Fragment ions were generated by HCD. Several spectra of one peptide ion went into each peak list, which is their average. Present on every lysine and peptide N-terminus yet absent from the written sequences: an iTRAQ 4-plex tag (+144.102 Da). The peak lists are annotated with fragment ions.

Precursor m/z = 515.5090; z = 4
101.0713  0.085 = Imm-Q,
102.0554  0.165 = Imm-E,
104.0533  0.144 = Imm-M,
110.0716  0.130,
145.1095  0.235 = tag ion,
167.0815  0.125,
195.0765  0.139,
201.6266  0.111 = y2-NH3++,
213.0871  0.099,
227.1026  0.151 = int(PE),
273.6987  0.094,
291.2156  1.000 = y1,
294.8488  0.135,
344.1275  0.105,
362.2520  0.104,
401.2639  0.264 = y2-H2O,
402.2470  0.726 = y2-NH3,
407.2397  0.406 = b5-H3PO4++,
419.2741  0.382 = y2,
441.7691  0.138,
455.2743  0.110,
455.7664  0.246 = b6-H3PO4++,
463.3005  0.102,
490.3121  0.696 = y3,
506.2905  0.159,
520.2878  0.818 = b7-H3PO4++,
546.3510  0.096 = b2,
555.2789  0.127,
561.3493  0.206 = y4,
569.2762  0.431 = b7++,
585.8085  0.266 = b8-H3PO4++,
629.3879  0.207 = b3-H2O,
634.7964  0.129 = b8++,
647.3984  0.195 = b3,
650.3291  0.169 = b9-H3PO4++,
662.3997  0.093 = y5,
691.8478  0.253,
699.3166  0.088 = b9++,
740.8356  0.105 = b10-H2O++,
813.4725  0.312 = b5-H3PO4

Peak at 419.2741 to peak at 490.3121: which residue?
The distance between the peaks is 71.0380, which fits the residue mass of alanine (A), 71.0371.

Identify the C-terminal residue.
That is lysine (K).

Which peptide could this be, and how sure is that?
KETPS[+79.9663]PEMETAAQK, 95%

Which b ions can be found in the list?
b2, b3, b7, b8 and b9.

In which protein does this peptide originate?
Unconventional myosin-IXb (Myo9b, Q9QY06), residues 1109 to 1122.

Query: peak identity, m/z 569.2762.
Ion: b7++. m/z: 569.2762. Corresponds to the first 7 residues (KETPSPE), charge 2+.